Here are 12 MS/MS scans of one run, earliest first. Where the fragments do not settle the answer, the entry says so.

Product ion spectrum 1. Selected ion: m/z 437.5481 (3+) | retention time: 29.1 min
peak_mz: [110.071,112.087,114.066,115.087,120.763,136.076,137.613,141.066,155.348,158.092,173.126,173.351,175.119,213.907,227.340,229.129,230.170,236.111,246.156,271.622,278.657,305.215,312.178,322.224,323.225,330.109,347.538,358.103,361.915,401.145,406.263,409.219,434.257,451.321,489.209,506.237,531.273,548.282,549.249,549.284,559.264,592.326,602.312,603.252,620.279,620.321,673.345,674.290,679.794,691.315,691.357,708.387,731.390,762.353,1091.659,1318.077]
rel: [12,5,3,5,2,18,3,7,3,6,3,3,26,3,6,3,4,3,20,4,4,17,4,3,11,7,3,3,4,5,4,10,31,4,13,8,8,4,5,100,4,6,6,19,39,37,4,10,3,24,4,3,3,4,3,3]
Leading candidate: [+304.2071]-EDAANN[-17.0265]YAR, leaning
Annotation:
ion	m/z
imm R-NH3	112.087
imm Y	136.076
y1-NH3	158.092
y1	175.119
y2-NH3	229.129
y2	246.156
intact tag	305.215
a1	406.263
y3	409.219
b1	434.257
y4-NH3	489.209
y4	506.237
b2-H2O	531.273
b2	549.284
a3	592.326
b3-H2O	602.312
y5-NH3	603.252
y5	620.279
b3	620.321
b4-H2O	673.345
y6-NH3	674.290
y6	691.315
b4	691.357
y7	762.353

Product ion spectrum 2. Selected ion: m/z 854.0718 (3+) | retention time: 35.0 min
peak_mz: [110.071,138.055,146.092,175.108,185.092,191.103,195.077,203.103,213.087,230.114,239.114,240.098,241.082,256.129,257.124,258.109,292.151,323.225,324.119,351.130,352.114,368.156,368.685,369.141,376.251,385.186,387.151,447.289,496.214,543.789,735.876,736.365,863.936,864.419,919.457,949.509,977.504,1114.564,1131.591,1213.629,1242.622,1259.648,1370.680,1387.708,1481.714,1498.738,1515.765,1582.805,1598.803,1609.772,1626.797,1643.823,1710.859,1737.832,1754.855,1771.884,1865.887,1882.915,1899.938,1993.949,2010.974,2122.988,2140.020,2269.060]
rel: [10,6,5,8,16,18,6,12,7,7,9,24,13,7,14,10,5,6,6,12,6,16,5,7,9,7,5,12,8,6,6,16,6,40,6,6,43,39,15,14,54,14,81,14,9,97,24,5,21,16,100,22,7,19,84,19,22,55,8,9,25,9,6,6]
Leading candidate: [+304.2071]-AAC[+57.0215]EQLHQQQQQQQEETTA, confident
Mods: a TMTpro tag on the N-terminus and carbamidomethylation on C3; Mass error: -0.3 ppm
Annotation:
ion	m/z
imm H	110.071
int TT-CO	175.108
int TT-H2O	185.092
y2	191.103
int TT	203.103
int EQ-CO	230.114
int EQ-H2O	240.098
int QQ	257.124
int EQ	258.109
y3	292.151
int QEE-H2O	369.141
b1	376.251
int QQQ	385.186
int QEE	387.151
b2	447.289
b4	736.365
b5	864.419
a6	949.509
b6	977.504
b7	1114.564
b8	1242.622
b9	1370.680
b10-NH3	1481.714
b10	1498.738
a11	1598.803
b11-NH3	1609.772
b11	1626.797
b12-NH3	1737.832
b12	1754.855
b13-NH3	1865.887
b13	1882.915
b14-NH3	1993.949
b14	2010.974
b15-NH3	2122.988
b15	2140.020
b16	2269.060

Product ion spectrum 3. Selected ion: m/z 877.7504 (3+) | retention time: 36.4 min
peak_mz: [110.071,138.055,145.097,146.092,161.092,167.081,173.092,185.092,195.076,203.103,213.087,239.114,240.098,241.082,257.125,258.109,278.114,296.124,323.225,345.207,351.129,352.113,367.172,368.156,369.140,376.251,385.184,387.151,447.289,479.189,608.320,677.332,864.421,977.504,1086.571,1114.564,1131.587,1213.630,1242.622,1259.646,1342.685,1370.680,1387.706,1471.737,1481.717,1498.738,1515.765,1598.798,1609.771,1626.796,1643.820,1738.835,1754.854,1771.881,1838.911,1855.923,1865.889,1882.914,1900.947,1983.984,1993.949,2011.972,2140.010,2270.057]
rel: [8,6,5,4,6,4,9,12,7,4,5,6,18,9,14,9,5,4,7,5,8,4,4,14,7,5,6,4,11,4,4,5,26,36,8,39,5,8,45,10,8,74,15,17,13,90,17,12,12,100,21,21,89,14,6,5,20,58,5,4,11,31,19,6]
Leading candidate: [+304.2071]-AAC[+57.0215]EQLHQQQQQQQEETTAA, confident
Mods: a TMTpro tag on the N-terminus and carbamidomethylation on C3; Mass error: -0.8 ppm
Annotation:
ion	m/z
imm H	110.071
int TA-CO	145.097
y2	161.092
int TA	173.092
int TT-H2O	185.092
int TT	203.103
int EQ-H2O	240.098
int QQ	257.125
int EQ	258.109
int QEE-H2O	369.140
b1	376.251
int QQQ	385.184
int QEE	387.151
b2	447.289
b9-NH3^2+	677.332
b5	864.421
b6	977.504
a7	1086.571
b7	1114.564
b8	1242.622
a9	1342.685
b9	1370.680
b10-NH3	1481.717
b10	1498.738
a11	1598.798
b11-NH3	1609.771
b11	1626.796
b12	1754.854
b13-NH3	1865.889
b13	1882.914
b14-NH3	1993.949
b15	2140.010

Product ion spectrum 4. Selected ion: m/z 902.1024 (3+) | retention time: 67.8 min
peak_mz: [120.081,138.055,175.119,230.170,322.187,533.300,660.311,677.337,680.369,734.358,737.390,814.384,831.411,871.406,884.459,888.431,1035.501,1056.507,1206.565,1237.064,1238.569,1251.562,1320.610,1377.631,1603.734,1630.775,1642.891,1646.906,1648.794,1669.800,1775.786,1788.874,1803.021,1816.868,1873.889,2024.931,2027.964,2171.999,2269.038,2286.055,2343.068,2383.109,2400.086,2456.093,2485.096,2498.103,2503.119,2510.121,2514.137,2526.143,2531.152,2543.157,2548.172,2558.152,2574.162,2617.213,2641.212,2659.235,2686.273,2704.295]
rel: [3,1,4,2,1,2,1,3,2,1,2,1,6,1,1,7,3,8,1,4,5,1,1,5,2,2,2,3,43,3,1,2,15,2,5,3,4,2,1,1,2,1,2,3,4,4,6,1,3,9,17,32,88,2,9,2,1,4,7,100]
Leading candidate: [+304.2071]-GGNFGFGDSR[+28.0313]GGGGNFGPGPGSNFR, fairly confident
Mods: a TMTpro tag on the N-terminus and dimethylation on R10; Mass error: -0.3 ppm
Annotation:
ion	m/z
imm F	120.081
y1	175.119
y2	322.187
b3	533.300
y6-NH3	660.311
y6	677.337
b4	680.369
y7	734.358
b5	737.390
y8-NH3	814.384
y8	831.411
y9-NH3	871.406
b6	884.459
y9	888.431
y10	1035.501
b8	1056.507
y12	1206.565
y14	1320.610
y15	1377.631
y17-H2O	1630.775
y17	1648.794
b15	1669.800
a16	1788.874
b16	1816.868
b17	1873.889
y21	2024.931
b19	2027.964
y22	2171.999
y23	2286.055
y24	2343.068
b23	2383.109
parent	2704.295

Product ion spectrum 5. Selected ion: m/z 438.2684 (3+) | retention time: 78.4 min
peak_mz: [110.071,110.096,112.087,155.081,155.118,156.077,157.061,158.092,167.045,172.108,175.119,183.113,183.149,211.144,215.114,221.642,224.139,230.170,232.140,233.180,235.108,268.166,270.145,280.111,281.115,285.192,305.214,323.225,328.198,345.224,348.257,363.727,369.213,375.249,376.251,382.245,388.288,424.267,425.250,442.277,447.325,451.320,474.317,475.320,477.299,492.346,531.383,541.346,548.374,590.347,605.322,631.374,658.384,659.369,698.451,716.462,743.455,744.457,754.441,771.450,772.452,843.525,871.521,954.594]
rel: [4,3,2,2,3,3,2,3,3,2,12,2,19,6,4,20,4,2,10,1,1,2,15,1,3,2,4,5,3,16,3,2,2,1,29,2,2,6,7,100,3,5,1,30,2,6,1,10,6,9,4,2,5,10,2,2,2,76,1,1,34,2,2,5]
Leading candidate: [+304.2071]-AVDS[-18.0106]LVPIGR, fairly confident
Mods: a TMTpro tag on the N-terminus and dehydration on S4; Mass error: -0.1 ppm
Annotation:
ion	m/z
imm R-NH3	112.087
int S[-18.0106]L-CO	155.118
y1-NH3	158.092
y1	175.119
int S[-18.0106]L	183.113
int PI-CO	183.149
int PI	211.144
y2-NH3	215.114
y4^2+	221.642
y2	232.140
int PIG	268.166
intact tag	305.214
y3-NH3	328.198
y3	345.224
a1	348.257
b1	376.251
y4-H2O	424.267
y4-NH3	425.250
y4	442.277
a2	447.325
b2	475.320
y5	541.346
b3	590.347
a4	631.374
b4	659.369
a5	744.457
b5-H2O	754.441
b5	772.452
a6	843.525
b6	871.521

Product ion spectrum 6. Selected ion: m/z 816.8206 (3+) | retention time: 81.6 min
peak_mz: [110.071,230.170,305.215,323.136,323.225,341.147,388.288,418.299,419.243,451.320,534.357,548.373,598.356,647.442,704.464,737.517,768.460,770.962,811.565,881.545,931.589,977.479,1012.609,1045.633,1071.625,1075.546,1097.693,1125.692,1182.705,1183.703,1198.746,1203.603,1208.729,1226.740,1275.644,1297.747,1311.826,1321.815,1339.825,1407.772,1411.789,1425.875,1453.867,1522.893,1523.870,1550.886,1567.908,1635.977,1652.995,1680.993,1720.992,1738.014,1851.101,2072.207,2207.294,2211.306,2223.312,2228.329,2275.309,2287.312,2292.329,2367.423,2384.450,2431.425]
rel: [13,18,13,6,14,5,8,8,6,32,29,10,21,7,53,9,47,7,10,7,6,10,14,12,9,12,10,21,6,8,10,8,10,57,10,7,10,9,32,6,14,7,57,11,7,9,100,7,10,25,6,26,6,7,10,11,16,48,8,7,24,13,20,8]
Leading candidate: [+304.2071]-K[+304.2071]GW[+31.9898]LTINNIGIM[+15.9949]K[+304.2071], fairly confident
Mods: a TMTpro tag on the N-terminus, a TMTpro tag on K1, dioxidation on W3, oxidation on M12 and a TMTpro tag on K13; Mass error: +0.3 ppm
Annotation:
ion	m/z
intact tag	305.215
y1	451.320
y2-CH4SO	534.357
y2	598.356
y3-CH4SO	647.442
y4-CH4SO	704.464
b1	737.517
y4	768.460
y5	881.545
y6-CH4SO	931.589
b3	1012.609
y7-CH4SO	1045.633
a4	1097.693
b4	1125.692
a5	1198.746
b5-H2O	1208.729
b5	1226.740
a6	1311.826
b6-H2O	1321.815
b6	1339.825
a7	1425.875
b7	1453.867
b8-NH3	1550.886
b8	1567.908
a9	1652.995
b9	1680.993
b10-NH3	1720.992
b10	1738.014
b11	1851.101

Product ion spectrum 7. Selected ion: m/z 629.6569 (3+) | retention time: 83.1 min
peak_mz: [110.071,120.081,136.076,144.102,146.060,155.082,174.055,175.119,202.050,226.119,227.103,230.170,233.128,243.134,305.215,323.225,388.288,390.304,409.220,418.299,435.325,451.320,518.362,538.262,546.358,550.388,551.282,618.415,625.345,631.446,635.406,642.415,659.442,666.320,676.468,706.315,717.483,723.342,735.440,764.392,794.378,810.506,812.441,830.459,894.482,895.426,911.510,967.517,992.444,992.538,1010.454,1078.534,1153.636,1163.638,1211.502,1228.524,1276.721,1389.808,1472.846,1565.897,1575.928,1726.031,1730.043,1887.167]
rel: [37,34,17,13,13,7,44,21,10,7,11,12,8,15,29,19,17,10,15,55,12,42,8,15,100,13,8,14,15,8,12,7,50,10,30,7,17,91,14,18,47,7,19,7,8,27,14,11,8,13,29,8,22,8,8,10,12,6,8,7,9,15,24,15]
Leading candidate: [+304.2071]-LQIW[+31.9898]DTAGQESFR, fairly confident
Mods: a TMTpro tag on the N-terminus and dioxidation on W4; Mass error: -0.3 ppm
Annotation:
ion	m/z
imm F	120.081
y1	175.119
intact tag	305.215
a1	390.304
y3	409.220
b1	418.299
a2	518.362
y4	538.262
b2	546.358
a3	631.446
b3-NH3	642.415
b3	659.442
y5	666.320
y6-NH3	706.315
y6	723.342
y7	794.378
y8	895.426
y9-H2O	992.444
b5	992.538
y9	1010.454
y10-NH3	1211.502
y10	1228.524

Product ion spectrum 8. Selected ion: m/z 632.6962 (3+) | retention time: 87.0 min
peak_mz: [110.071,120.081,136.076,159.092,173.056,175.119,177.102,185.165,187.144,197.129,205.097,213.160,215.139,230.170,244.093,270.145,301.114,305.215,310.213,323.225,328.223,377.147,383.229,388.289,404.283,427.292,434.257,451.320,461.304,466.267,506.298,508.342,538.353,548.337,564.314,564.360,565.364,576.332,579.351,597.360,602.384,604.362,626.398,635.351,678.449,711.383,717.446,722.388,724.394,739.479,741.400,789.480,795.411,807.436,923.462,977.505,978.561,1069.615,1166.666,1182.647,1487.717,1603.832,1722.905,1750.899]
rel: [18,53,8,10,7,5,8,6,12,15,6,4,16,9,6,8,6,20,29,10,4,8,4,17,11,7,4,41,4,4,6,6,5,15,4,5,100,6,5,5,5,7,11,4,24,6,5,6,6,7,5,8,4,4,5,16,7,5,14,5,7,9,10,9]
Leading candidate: LTIVSTVGFGDQINK[+304.2071], confident
Mods: a TMTpro tag on K15; Mass error: -1.1 ppm
Annotation:
ion	m/z
imm F	120.081
int GD	173.056
int GF-CO	177.102
int IV-CO	185.165
a2	187.144
b2-H2O	197.129
int GF	205.097
int IV	213.160
b2	215.139
int DQ	244.093
int GDQ	301.114
intact tag	305.215
b3-H2O	310.213
b3	328.223
int GFGD	377.147
b4	427.292
y1	451.320
y2-NH3	548.337
y2	565.364
b6-H2O	597.360
y3	678.449
y4-NH3	789.480
y6	978.561
y8	1182.647

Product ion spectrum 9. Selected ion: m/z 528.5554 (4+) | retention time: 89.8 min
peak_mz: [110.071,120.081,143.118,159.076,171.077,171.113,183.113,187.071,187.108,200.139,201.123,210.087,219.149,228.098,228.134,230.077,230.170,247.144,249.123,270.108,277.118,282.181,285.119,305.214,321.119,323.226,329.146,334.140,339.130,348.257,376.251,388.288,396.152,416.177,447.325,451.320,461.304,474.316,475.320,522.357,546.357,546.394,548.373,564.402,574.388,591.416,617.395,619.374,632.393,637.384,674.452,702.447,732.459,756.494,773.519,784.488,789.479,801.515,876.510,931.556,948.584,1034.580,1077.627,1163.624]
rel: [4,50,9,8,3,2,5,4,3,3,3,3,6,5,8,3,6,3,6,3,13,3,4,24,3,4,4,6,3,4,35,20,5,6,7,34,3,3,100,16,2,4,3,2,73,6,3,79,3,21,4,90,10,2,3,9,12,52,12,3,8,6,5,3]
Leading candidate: [+304.2071]-AVVQVFEGTSGID[-18.0106]AK[+304.2071], fairly confident
Mods: a TMTpro tag on the N-terminus, dehydration on D13 and a TMTpro tag on K15; Mass error: +0.3 ppm
Annotation:
ion	m/z
imm F	120.081
int GI-CO	143.118
int GT	159.076
int GI	171.113
int EG	187.071
int VQ-CO	200.139
int VF-CO	219.149
int VQ	228.134
int VF	247.144
int FE-CO	249.123
int FE	277.118
intact tag	305.214
int FEG	334.140
a1	348.257
b1	376.251
a2	447.325
y1	451.320
b2	475.320
y2	522.357
a3	546.394
b3	574.388
y3	619.374
a4	674.452
b4	702.447
y4	732.459
a5	773.519
b5-NH3	784.488
y5	789.479
b5	801.515
y6	876.510
b6-NH3	931.556
b6	948.584
y8	1034.580
b7	1077.627
y9	1163.624

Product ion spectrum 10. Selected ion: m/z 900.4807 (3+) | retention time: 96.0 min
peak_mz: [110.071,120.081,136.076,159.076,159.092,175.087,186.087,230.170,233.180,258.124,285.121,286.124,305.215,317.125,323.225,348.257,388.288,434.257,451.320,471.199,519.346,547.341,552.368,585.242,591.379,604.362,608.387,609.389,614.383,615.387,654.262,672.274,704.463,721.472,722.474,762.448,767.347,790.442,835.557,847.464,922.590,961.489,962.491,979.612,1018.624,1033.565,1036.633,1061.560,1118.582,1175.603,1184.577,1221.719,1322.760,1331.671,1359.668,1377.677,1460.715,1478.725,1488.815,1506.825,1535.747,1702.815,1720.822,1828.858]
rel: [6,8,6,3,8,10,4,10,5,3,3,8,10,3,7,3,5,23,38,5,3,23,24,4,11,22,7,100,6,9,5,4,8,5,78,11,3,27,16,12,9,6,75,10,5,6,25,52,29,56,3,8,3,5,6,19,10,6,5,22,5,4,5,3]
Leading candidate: [+304.2071]-EIGWGDVGGW[+15.9949]TGQGGSILGTK[+304.2071], fairly confident
Mods: a TMTpro tag on the N-terminus, oxidation on W10 and a TMTpro tag on K21; Mass error: -0.3 ppm
Annotation:
ion	m/z
int TG	159.076
imm W	159.092
int GQ	186.087
intact tag	305.215
int GGW[+15.9949]	317.125
b1	434.257
y1	451.320
a2	519.346
b2	547.341
y2	552.368
y3-H2O	591.379
b3	604.362
y3	609.389
y4-H2O	704.463
y4	722.474
a4	762.448
b4	790.442
y5	835.557
b5	847.464
y6	922.590
b6	962.491
y7	979.612
y8-H2O	1018.624
a7	1033.565
y8	1036.633
b7	1061.560
b8	1118.582
b9	1175.603
y10	1221.719
y11	1322.760
b10-H2O	1359.668
b10	1377.677
b11-H2O	1460.715
b11	1478.725
y12-H2O	1506.825
b12	1535.747
b14-H2O	1702.815
b14	1720.822

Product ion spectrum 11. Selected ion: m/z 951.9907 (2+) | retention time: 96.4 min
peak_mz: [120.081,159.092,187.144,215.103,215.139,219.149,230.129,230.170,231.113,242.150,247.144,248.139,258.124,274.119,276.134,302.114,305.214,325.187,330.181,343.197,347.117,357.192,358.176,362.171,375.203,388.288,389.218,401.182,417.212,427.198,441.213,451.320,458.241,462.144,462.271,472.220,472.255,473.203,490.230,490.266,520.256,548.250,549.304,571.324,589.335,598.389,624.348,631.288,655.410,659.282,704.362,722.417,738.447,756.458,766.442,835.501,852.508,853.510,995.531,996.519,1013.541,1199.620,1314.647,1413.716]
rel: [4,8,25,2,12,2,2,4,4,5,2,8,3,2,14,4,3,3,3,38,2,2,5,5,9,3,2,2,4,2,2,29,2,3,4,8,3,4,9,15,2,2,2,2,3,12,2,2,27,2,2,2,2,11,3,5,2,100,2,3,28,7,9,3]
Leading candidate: TIQFVDWC[+57.0215]PTGFK[+304.2071], confident
Mods: carbamidomethylation on C8 and a TMTpro tag on K13; Mass error: -0.1 ppm
Annotation:
ion	m/z
imm F	120.081
imm W	159.092
a2	187.144
int VD	215.103
b2	215.139
int FV-CO	219.149
int IQ	242.150
int FV	247.144
int QF-CO	248.139
int DW-CO	274.119
int QF	276.134
int DW	302.114
intact tag	305.214
b3-H2O	325.187
b3	343.197
int WC[+57.0215]	347.117
int FVD	362.171
int QFV	375.203
int IQF	389.218
int VDW	401.182
y1	451.320
int DWC[+57.0215]	462.144
a4	462.271
b4-H2O	472.255
int QFVD	490.230
b4	490.266
int FVDW	548.250
b5-H2O	571.324
b5	589.335
y2	598.389
y3	655.410
b6	704.362
y4-H2O	738.447
y4	756.458
y5-H2O	835.501
y5	853.510
y6-H2O	995.531
y6-NH3	996.519
y6	1013.541
y7	1199.620
y8	1314.647
y9	1413.716

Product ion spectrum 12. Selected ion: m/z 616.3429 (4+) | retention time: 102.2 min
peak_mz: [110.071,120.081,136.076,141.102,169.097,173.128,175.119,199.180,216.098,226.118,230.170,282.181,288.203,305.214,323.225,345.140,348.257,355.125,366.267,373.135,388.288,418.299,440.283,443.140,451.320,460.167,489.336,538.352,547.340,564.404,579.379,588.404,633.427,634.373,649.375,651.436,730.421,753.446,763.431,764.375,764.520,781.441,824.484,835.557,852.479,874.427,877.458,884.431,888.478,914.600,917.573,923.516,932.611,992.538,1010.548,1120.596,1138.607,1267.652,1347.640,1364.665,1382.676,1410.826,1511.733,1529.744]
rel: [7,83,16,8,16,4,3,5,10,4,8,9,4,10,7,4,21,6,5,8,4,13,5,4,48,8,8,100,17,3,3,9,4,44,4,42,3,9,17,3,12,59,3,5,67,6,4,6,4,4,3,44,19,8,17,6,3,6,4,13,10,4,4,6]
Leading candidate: [+304.2071]-IESFAASQEDFPALLSK[+304.2071] with an M+1 precursor, confident
Mods: a TMTpro tag on the N-terminus and a TMTpro tag on K17
Annotation:
ion	m/z
imm F	120.081
int PA-CO	141.102
int PA	169.097
int SQ	216.098
int PAL	282.181
intact tag	305.214
int SQE	345.140
int QED-H2O	355.125
int QED	373.135
b1	418.299
y1	451.320
int SQED	460.167
y2	538.352
b2	547.340
y3-H2O	633.427
b3	634.373
y3	651.436
a4	753.446
b4-H2O	763.431
y4	764.520
b4	781.441
a5	824.484
y5	835.557
b5	852.479
y6-H2O	914.600
b6	923.516
y6	932.611
b7-H2O	992.538
b7	1010.548
b8-H2O	1120.596
b8	1138.607
b9	1267.652
b10-H2O	1364.665
b10	1382.676
b11-H2O	1511.733
b11	1529.744

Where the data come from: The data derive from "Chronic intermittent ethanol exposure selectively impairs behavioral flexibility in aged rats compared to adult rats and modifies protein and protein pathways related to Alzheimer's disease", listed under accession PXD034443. Organism of origin: Rattus norvegicus. Sample details: material: hippocampus; time: young adult (8 weeks old at start); tmt mix: ethanol gavage and water gavage rats; fraction: 6. The proteins underwent trypsin digestion. For these measurements the instrument was Q Exactive HF.